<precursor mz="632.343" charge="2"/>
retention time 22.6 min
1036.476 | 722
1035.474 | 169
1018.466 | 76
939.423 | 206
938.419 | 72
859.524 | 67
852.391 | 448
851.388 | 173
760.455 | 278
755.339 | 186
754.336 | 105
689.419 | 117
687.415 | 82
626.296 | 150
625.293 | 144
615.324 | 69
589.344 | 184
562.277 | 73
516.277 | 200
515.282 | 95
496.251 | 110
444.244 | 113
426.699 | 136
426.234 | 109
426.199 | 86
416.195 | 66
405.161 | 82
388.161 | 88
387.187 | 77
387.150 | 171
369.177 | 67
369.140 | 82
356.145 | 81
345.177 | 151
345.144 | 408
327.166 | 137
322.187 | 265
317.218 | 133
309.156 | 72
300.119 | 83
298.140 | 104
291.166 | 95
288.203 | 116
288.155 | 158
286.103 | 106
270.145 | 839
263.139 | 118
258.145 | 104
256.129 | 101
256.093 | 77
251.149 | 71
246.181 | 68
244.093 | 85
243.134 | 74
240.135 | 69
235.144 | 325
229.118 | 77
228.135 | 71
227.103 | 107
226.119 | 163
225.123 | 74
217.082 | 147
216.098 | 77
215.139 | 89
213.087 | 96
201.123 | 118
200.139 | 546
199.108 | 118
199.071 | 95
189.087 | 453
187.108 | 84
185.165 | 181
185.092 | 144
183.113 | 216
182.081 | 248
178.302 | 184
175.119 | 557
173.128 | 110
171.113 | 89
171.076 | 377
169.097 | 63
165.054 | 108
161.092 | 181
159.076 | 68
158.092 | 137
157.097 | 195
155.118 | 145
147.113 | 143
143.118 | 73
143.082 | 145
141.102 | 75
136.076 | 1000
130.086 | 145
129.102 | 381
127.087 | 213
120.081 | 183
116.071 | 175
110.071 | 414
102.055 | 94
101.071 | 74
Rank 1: STDTVAVSSVAVK
Est. probability: 0.90
Bond coverage: 7 of 12; Organism: Scylla paramamosain; Precursor neutral mass: 1262.671 Da; Termini: one end was not made by the enzyme
Fragment ions:
mz,ion
147.113,y1
246.181,y2
317.218,y3
689.419,y7
760.455,y8
859.524,y9
189.087,b2
405.161,b4
129.102,y1-H2O
130.086,y1-NH3
171.076,b2-H2O
286.103,b3-H2O
387.150,b4-H2O
161.092,a2

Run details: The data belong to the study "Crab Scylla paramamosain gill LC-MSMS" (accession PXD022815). Origin (species): Scylla paramamosain. Proteins were cut into peptides with trypsin. Fragmentation by HCD; spectra measured on Orbitrap Fusion Lumos.